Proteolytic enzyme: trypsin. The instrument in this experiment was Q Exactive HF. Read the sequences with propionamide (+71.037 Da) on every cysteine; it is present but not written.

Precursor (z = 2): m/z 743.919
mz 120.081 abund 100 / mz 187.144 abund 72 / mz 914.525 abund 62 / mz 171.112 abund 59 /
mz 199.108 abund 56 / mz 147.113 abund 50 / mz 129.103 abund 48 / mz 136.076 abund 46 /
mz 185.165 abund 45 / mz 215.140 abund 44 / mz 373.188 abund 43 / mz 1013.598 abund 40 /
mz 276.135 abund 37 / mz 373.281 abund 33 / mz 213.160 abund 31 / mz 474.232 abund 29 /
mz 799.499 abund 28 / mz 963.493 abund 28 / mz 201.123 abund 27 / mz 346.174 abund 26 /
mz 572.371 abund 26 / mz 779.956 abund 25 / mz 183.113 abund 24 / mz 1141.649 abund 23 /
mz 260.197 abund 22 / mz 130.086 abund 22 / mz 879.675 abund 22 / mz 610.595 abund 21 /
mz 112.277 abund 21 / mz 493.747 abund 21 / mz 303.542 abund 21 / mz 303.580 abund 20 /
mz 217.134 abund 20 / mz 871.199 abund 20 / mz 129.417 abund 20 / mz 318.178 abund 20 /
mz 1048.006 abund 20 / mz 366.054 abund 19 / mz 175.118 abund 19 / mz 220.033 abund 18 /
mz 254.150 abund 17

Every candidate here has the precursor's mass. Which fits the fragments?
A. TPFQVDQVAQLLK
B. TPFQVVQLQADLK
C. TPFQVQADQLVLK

Option A, TPFQVDQVAQLLK.

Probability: 99%
Labelled peaks:
* 120.081 = immonium F
* 914.525 = y8
* 171.112 = a2
* 199.108 = b2
* 147.113 = y1
* 129.103 = y1-H2O
* 373.188 = int. PFQ
* 1013.598 = y9
* 276.135 = int. FQ
* 373.281 = y3
* 474.232 = b4
* 799.499 = y7
* 346.174 = b3
* 572.371 = y5
* 1141.649 = y10
* 260.197 = y2
* 130.086 = y1-NH3
* 318.178 = a3